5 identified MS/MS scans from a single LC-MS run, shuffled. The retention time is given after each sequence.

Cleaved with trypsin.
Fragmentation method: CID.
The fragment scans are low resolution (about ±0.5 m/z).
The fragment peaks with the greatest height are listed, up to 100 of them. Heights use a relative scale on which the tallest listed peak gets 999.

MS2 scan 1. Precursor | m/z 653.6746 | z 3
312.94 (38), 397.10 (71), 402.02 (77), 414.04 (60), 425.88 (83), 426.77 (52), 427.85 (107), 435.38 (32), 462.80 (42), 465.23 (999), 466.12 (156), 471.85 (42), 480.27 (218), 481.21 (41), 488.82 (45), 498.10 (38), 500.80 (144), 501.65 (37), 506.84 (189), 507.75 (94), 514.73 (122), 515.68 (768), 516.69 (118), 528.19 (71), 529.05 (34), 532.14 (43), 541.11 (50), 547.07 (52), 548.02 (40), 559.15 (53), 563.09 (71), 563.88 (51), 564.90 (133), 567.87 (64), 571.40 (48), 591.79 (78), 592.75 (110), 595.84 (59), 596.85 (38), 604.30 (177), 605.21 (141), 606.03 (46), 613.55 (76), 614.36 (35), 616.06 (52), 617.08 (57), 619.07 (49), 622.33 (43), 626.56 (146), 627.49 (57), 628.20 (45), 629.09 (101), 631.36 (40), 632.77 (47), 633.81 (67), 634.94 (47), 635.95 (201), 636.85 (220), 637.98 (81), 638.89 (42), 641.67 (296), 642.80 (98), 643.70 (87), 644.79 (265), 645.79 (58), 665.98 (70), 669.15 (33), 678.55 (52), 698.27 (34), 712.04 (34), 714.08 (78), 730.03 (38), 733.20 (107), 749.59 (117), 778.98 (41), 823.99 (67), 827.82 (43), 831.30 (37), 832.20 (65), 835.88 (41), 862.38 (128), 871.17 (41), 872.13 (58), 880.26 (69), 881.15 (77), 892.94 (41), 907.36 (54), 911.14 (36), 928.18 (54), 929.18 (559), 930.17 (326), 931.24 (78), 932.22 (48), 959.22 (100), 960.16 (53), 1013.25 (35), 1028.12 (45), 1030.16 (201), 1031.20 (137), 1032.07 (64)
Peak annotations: y5 = 547.07, y7 +EG = 733.20, y8 +V = 832.20, y9 +P = 929.18, y9++ = 465.23, y12++ +GAA = 564.90, b3 +AQL = 312.94, b4 +T = 414.04, b6 +SQ = 629.09, b8 +TT = 831.30, b10 +GA = 959.22, b10++ = 480.27, b11 +A = 1030.16, b11++ = 515.68, b18-H2O++ = 862.38, y10++ or b5 = 500.80, y9 isotope = 930.17, b10 isotope = 960.16, b11 isotope = 1031.20
Potential peptides:
* AQLTSQTTGAAPVEGETVAK (confidence 0.99)
tR = 34.8 min

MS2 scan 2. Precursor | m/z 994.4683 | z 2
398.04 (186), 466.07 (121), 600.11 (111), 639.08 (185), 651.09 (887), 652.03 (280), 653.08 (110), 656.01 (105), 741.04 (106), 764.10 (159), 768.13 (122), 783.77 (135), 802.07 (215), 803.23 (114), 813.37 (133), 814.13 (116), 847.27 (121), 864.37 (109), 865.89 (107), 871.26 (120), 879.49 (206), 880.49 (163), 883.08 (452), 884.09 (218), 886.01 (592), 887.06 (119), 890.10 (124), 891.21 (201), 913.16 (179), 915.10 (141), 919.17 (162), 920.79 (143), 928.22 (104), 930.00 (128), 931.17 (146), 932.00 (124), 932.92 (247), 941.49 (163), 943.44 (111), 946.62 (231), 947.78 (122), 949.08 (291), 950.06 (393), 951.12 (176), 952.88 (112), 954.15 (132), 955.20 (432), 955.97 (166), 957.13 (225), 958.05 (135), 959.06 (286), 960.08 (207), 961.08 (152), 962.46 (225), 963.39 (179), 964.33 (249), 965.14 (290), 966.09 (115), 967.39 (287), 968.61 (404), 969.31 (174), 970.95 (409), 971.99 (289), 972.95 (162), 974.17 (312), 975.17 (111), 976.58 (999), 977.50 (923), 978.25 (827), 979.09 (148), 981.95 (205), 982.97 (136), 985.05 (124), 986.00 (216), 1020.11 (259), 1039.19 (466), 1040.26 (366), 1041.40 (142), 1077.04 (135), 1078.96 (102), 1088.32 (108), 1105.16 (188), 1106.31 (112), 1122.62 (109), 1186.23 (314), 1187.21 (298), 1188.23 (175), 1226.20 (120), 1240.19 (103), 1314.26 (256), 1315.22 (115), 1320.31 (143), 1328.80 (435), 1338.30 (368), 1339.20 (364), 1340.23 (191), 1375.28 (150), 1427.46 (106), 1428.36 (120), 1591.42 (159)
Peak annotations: y5 = 639.08, y6 +E = 768.13, y7 +D = 883.08, y9 +GV = 1039.19, y10 +F = 1186.23, y11 +Q = 1314.26, y12 +L = 1427.46, b7 = 802.07, b8 +F = 949.08, b10 +GV = 1105.16, b6-H2O = 656.01, b8-H2O = 931.17, b10-NH3 = 1088.32, precursor-H2O++ = 985.05, b7 isotope = 803.23, y7 isotope = 884.09, y9 isotope = 1040.26, b10 isotope = 1106.31, y11 isotope = 1315.22
Potential peptides:
* STNEELQFGVDESYTLR (confidence 0.99)
tR = 60.3 min

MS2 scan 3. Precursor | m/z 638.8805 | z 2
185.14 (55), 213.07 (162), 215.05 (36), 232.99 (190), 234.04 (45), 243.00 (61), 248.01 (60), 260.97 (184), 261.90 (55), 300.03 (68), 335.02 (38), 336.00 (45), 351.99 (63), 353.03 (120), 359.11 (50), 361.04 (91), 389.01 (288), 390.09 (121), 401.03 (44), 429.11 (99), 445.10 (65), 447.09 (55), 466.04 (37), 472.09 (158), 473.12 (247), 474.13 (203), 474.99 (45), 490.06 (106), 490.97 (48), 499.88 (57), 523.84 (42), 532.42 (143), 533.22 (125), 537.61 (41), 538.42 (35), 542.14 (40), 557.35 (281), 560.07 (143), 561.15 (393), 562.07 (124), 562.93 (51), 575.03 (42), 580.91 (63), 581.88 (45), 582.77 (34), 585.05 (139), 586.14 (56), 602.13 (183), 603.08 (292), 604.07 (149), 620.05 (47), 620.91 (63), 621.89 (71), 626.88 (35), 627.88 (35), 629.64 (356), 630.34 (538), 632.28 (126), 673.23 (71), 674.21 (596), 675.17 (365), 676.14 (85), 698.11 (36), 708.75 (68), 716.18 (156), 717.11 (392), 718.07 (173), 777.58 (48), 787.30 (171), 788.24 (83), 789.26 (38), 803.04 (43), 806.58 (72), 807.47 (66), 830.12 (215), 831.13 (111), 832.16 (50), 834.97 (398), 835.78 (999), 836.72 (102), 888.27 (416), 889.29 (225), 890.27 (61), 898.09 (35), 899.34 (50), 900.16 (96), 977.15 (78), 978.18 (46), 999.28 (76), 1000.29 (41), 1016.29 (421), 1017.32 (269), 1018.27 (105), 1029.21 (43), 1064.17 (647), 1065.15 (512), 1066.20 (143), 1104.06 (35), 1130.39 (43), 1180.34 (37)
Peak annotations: y2 +TK = 248.01, y3 +I = 361.04, y4 +L = 474.13, y5 +S = 561.15, y6 +I = 674.21, y7 +L = 787.30, y8 +T = 888.27, y9 +Q = 1016.29, b2 +PY = 260.97, b3 +Q = 389.01, b4 +T = 490.06, b5 +L = 603.08, b6 +I = 716.18, b10 = 1130.39, b2-H2O = 243.00, b4-H2O = 472.09, b4-NH3 = 473.12, b5-H2O = 585.05, b6-H2O = 698.11, b8-NH3 = 899.34, a2 = 232.99, precursor-H2O++ = 629.64, y4 isotope = 474.99, y5 isotope = 562.07, b5 isotope = 604.07, y7 isotope = 788.24, y8 isotope = 889.29, y9 isotope = 1017.32
Potential peptides:
* PYQTLISLITK (confidence 0.99)
tR = 69.8 min

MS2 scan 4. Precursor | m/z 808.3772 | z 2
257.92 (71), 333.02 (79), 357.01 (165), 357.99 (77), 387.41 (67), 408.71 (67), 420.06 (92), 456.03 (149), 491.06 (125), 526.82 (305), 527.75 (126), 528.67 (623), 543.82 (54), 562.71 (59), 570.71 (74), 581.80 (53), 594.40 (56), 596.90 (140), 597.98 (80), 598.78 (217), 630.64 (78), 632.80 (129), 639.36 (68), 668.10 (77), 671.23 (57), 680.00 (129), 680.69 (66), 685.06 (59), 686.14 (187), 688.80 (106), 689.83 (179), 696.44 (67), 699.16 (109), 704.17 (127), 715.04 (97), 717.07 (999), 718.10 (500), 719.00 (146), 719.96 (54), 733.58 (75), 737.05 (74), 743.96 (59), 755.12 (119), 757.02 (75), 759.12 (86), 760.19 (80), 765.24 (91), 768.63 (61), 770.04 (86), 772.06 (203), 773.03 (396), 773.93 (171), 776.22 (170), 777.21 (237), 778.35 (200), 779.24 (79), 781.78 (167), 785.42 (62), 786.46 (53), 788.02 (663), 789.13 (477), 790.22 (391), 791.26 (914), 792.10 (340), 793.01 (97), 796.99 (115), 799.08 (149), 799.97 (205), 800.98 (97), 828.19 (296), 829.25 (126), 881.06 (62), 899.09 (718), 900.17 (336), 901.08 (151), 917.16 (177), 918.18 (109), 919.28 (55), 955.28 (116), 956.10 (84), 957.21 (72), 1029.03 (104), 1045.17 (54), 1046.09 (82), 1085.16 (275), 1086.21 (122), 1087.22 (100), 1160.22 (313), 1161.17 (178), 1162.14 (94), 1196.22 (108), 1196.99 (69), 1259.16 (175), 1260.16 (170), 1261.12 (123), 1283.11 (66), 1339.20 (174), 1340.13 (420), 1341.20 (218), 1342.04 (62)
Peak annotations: y3 +GEK = 333.02, y4 +S = 420.06, y5 +A = 491.06, y7 +PE = 717.07, y8 +A = 788.02, y9 +E = 917.16, y10 +Q = 1045.17, y11 +D = 1160.22, y12 +V = 1259.16, y14++ +AV = 715.04, b4 = 357.01, b5 +V = 456.03, b7 +DQ = 699.16, b8 +E = 828.19, b9 +A = 899.09, b12 +PEA = 1196.22, b14 +SG = 1340.13, y8-H2O = 770.04, b9-H2O = 881.06, precursor-H2O++ = 799.08, y7 isotope = 718.10, b8 isotope = 829.25, b9 isotope = 900.17, y9 isotope = 918.18, y11 isotope = 1161.17, y12 isotope = 1260.16, b14 isotope = 1341.20
Potential peptides:
* DAAVVDQEAPEASGEK (confidence 0.99)
tR = 28.9 min

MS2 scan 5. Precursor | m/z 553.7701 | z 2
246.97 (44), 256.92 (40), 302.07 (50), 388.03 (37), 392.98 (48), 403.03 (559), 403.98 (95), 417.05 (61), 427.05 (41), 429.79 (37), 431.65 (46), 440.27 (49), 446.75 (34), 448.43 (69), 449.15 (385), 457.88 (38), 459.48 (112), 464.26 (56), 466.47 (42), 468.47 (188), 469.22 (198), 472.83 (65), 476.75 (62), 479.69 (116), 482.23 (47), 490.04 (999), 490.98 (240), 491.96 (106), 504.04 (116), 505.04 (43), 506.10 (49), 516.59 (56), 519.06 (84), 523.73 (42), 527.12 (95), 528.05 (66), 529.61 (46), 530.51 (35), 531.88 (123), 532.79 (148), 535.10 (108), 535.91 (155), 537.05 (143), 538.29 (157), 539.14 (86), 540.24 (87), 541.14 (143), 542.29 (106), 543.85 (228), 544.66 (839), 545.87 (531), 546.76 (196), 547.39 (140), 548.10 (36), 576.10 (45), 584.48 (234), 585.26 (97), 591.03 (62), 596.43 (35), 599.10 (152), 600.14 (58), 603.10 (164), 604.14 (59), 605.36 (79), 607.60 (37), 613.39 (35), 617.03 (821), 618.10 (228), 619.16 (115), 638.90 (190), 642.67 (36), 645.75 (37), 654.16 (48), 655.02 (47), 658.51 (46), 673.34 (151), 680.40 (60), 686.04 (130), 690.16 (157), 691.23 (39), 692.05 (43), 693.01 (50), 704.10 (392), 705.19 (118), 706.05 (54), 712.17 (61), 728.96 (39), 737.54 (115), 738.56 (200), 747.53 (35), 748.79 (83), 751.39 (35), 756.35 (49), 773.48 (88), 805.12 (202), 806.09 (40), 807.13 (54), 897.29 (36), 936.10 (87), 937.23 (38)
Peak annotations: y3 +PMR = 403.03, y4 +S = 490.04, y5 +L = 603.10, y6 +S = 690.16, y7 +D = 805.12, y8 +M = 936.10, y8++ = 468.47, b4 = 417.05, b5 +S = 504.04, b6 +L = 617.03, b7 +S = 704.10, b6-H2O = 599.10, b7-H2O = 686.04, precursor-H2O++ = 544.66, y3 isotope = 403.98, y4 isotope = 490.98, b5 isotope = 505.04, b6-H2O isotope = 600.14, y5 isotope = 604.14, b6 isotope = 618.10, y6 isotope = 691.23, b7 isotope = 705.19, y7 isotope = 806.09, y8 isotope = 937.23
Potential peptides:
* GLMDSLSPMR (confidence 0.99)
tR = 55.0 min